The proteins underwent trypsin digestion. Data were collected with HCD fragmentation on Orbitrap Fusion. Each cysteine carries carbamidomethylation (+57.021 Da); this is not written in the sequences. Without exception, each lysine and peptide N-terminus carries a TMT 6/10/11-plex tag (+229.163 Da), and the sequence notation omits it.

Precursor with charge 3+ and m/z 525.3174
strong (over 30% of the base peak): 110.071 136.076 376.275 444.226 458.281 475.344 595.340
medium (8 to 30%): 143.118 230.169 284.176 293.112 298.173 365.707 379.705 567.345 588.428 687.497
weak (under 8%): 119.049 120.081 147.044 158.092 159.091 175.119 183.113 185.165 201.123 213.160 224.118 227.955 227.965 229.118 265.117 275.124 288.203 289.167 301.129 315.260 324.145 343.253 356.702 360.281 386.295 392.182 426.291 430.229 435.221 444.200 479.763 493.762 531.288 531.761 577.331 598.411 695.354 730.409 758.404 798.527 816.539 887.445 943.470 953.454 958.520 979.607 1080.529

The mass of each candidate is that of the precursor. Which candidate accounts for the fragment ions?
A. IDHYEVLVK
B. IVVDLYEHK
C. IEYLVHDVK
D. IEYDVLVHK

The peptide is IDHYEVLVK (A). A count of matched b and y ions gives 15 for A, 2 for B, 3 for C and 2 for D.

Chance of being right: 99%
Peak labels:
ion	m/z
y1+	376.28
y2+	475.34
y3+	588.43
y4+	687.50
y5+	816.54
y6+	979.61
b1+	343.25
b2+	458.28
b3+	595.34
b3++	298.17
b4+	758.40
b4++	379.71
b5+	887.45
b5++	444.23
b6++	493.76
y5-H2O+	798.53
b3-H2O+	577.33
b3-H2O++	289.17
b5-H2O++	435.22
a1+	315.26
a3+	567.35
a4+	730.41
int VL-CO	185.17
int EV-CO	201.12
int VL	213.16
int EV	229.12
int YE-CO	265.12
int YE	293.11
int HY	301.13
int YEV	392.18
imm H	110.07
imm Y	136.08
whole tag	230.17